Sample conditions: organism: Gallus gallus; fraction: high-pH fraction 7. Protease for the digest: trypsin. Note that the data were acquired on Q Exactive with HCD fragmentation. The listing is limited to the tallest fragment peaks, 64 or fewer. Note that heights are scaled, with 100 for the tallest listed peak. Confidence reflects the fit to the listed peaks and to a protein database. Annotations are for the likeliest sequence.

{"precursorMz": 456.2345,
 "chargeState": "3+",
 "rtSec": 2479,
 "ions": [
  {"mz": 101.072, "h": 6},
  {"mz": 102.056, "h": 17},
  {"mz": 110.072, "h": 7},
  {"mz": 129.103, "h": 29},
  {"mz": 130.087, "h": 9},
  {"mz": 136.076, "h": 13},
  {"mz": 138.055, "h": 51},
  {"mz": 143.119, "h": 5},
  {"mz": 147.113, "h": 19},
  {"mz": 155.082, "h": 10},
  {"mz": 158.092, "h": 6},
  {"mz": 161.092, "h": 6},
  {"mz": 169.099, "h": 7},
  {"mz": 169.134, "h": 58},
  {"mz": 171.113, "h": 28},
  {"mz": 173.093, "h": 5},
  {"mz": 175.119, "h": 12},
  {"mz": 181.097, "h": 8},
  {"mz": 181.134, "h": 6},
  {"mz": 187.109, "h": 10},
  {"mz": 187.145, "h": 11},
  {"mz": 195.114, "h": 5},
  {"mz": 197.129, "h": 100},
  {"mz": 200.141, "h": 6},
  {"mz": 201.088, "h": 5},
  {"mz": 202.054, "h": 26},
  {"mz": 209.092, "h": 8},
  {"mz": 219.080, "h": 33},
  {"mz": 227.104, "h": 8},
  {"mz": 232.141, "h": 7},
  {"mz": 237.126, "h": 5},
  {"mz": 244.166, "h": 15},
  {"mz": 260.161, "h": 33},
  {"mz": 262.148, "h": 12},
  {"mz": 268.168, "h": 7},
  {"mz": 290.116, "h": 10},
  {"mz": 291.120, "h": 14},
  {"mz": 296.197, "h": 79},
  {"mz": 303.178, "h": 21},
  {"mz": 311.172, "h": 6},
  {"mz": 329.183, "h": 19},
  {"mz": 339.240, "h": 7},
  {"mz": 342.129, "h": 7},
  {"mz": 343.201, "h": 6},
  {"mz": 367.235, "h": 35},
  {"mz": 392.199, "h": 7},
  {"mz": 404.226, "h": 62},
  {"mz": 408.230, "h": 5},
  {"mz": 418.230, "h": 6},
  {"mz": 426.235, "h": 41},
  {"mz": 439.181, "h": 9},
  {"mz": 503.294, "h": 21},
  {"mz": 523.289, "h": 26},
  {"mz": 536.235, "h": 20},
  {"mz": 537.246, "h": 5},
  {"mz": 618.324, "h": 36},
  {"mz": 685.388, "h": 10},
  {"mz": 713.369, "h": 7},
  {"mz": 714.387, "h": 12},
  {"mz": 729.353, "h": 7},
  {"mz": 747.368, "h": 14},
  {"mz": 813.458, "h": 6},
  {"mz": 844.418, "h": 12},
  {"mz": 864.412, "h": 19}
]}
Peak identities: 404.23 -> y4; 426.24 -> b4; 618.32 -> y6; 523.29 -> b5; 503.29 -> y5; 303.18 -> y3; 536.24 -> internal-PPPED; 864.41 -> b8; 329.18 -> b3; 102.06 -> imm. E; 747.37 -> y7; 262.15 -> b5^2; 175.12 -> y1; 844.42 -> y8; 439.18 -> internal-PPED; 342.13 -> internal-PED; 729.35 -> y7-H2O; 232.14 -> y2; 158.09 -> y1-NH3; 311.17 -> b3-H2O; 200.14 -> b2; 408.23 -> b4-H2O
Suggested sequence: KAEPPPEDVTAGR
Reliability: 90%
Competing matches: none
Mods: none; Formula: C58H95N17O21; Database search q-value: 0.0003; Source protein: Remodeling and spacing factor 1 (RSF1, A0A8V0XDX9); Location: 753-765; Species: Gallus gallus